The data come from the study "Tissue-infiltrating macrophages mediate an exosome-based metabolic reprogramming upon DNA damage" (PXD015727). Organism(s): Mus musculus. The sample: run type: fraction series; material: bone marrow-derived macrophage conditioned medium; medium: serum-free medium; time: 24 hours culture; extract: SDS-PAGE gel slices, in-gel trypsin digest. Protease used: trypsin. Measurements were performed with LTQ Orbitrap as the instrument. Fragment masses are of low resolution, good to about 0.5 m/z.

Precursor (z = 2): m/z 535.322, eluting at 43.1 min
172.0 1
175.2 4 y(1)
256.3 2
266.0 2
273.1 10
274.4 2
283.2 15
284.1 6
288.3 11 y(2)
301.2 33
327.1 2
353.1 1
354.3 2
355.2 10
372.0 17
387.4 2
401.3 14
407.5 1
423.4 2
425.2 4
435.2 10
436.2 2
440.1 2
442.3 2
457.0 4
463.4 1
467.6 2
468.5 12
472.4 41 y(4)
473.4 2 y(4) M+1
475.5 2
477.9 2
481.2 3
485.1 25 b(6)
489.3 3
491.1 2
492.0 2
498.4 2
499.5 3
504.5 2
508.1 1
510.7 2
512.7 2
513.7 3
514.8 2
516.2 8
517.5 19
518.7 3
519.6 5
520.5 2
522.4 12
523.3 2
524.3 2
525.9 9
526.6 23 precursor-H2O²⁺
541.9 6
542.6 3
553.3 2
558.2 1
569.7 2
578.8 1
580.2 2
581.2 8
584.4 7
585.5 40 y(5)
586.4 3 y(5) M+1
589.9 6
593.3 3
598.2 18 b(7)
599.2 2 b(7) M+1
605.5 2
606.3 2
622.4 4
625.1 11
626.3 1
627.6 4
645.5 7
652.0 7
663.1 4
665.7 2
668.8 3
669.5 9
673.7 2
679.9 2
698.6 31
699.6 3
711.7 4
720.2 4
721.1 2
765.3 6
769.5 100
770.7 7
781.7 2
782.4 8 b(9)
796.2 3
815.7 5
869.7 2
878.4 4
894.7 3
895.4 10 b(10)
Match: ALGGEGLLALR
How sure: 45%
Alternatives: something else, probability 55%
Precursor neutral mass: 1068.629 Da